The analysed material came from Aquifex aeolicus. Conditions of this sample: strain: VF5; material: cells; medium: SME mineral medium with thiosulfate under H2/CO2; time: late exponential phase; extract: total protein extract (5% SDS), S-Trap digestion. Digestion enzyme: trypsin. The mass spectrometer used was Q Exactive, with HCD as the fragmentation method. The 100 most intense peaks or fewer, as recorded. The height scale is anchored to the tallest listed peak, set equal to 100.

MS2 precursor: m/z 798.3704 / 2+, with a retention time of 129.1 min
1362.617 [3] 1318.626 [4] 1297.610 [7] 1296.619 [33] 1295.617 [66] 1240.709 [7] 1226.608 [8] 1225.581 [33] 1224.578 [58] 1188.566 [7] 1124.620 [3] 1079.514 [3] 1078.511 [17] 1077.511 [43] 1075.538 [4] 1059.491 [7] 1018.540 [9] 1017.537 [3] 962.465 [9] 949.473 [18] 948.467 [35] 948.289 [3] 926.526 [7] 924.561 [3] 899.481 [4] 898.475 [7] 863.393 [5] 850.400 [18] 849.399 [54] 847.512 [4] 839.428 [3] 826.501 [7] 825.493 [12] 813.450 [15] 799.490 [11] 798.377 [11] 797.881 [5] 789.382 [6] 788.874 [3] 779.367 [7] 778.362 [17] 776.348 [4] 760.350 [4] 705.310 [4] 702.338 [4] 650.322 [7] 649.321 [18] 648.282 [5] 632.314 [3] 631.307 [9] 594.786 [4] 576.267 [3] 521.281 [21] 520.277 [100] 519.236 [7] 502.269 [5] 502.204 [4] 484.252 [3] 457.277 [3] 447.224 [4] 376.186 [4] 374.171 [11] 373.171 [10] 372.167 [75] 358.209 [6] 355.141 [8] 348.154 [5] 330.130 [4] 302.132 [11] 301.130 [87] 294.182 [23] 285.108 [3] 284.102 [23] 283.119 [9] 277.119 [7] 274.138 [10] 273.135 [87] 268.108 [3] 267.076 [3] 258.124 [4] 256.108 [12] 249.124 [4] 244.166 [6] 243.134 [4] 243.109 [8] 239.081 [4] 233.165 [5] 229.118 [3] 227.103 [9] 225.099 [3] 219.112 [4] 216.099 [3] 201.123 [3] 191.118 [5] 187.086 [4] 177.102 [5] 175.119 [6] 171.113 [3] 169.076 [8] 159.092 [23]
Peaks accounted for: imm(W) 159.092, int(VA) 171.113, int(AF-CO) 191.118, int(EV-CO) 201.123, int(AF) 219.112, int(EP) 227.103, int(EV) 229.118, int(FE-CO) 249.124, int(WA) 258.124, a2 273.135, a2 isotope 274.138, int(FE) 277.119, b2-H2O 283.119, b2-NH3 284.102, b2-NH3 isotope 285.108, y2 294.182, b2 301.130, b2 isotope 302.132, int(AEE) 330.130, int(AFE) 348.154, b3-NH3 355.141, b3 372.167, b3 isotope 373.171, int(PEF) 374.171, int(FEV) 376.186, int(AFEV) 447.224, b4-NH3 502.204, y4-H2O 502.269, b4 519.236, y4 520.277, y4 isotope 521.281, y5-H2O 631.307, y5-H2O isotope 632.314, b5 648.282, y5 649.321, y5 isotope 650.322, y6-H2O 760.350, y6 778.362, y6 isotope 779.367, parent^2 798.377, y7 849.399, y7 isotope 850.400, y8 948.467, y8 isotope 949.473, y9-H2O 1059.491, y9 1077.511, y9 isotope 1078.511, y9 2nd isotope 1079.514, y10 1224.578, y10 isotope 1225.581, y11 1295.617, y11 isotope 1296.619
Proposed peptide: NWAFEVAEEPEFK
Est. probability: 99%
Modified residues: none | Chemical formula: C75H102N16O23 | Calculated mass: 1594.7304 Da | Precursor mass error: -2.6 ppm | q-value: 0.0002 | Source protein: Isocitrate dehydrogenase [NADP] (icd, O67480) | Residues: 252-264 | Precursor neutral mass: 1594.726 Da | Specificity: one end was not made by the enzyme | Order not shown by the fragments: N1-W2, P10-E11, F12-K13